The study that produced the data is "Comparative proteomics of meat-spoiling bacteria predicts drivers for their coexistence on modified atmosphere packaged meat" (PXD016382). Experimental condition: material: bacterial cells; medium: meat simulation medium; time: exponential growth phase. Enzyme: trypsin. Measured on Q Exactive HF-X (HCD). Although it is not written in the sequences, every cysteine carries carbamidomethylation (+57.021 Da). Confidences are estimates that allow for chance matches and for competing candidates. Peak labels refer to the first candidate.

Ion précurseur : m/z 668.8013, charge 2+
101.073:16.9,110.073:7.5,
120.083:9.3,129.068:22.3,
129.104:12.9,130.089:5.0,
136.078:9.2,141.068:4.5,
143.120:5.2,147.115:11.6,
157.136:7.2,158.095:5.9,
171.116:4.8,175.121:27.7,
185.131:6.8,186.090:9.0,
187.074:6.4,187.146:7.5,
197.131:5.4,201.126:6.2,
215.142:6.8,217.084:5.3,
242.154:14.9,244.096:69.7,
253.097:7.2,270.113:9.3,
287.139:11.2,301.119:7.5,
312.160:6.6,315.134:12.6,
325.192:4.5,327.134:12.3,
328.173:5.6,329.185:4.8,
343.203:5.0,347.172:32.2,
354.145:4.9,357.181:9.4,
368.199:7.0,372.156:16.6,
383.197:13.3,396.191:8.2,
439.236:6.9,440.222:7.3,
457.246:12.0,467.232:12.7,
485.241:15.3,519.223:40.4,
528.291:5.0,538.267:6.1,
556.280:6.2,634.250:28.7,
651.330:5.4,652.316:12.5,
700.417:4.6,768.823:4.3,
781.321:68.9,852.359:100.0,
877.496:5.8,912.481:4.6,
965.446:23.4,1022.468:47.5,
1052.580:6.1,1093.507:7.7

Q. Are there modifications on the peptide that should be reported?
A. None to report.

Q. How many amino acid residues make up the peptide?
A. A total of 14 residues.

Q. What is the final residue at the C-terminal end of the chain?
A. Arginine, written R.

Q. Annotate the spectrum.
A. y1 (175.12), y3 (347.17), y5 (519.22), y6 (634.25), y7 (781.32), y8 (852.36), y9 (965.45), y10 (1022.47), y11 (1093.51), b2 (129.07), b3 (244.10), b4 (315.13), b5 (372.16), b6 (485.24), b7 (556.28), y1-NH3 (158.10), b5-H2O (354.15), b6-H2O (467.23), b7-H2O (538.27), a2 (101.07), a4 (287.14), a6 (457.25), internal GL-CO (143.12), internal LA-CO (157.14), internal GL (171.12), internal LA (185.13), internal AD (187.07), internal AGL (242.15), internal DAGL (357.18), immonium F (120.08)

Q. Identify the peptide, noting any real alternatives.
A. GADAGLAFDGDGDR
Confidence: 99%
Other possibilities: none